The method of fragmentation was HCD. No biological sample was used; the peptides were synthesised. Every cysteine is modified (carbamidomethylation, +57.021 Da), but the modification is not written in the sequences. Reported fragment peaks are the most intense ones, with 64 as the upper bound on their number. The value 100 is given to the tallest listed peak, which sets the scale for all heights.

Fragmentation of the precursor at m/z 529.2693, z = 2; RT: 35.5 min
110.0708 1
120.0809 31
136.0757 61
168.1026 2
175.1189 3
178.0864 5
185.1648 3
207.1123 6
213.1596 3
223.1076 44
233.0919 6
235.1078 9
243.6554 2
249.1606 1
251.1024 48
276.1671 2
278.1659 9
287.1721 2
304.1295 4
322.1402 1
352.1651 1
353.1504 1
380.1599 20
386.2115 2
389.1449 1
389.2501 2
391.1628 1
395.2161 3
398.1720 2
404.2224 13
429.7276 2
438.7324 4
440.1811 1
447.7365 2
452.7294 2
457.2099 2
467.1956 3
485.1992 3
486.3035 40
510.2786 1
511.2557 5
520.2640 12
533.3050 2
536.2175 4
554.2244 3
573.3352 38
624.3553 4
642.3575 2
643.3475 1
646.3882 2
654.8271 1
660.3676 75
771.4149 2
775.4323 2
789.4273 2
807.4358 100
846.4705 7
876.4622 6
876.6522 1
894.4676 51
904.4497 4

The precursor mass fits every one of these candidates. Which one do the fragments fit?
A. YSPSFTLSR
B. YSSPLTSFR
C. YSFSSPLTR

The answer is YSFSSPLTR, option C. Match counts for b and y ions: 6 for A, 6 for B and 15 for C.

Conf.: confident, 99%
Explained peaks: immonium F at 120.0809, immonium Y at 136.0757, y1 at 175.1189, internal SF-CO at 207.1123, a2 at 223.1076, b2-H2O at 233.0919, internal SF at 235.1078, y4++ at 243.6554, b2 at 251.1024, y2 at 276.1671, y5-H2O++ at 278.1659, y5++ at 287.1721, internal SFS-H2O at 304.1295, internal SFS at 322.1402, b3-H2O at 380.1599, y3 at 389.2501, y7-H2O++ at 395.2161, b3 at 398.1720, y7++ at 404.2224, y8-H2O++ at 438.7324, y8++ at 447.7365, a4 at 457.2099, b4-H2O at 467.1956, b4 at 485.1992, y4 at 486.3035, precursor-H2O++ at 520.2640, b5-H2O at 554.2244, y5 at 573.3352, y6-H2O at 642.3575, y6 at 660.3676, y7-H2O at 789.4273, y7 at 807.4358, y8-H2O at 876.4622, y8 at 894.4676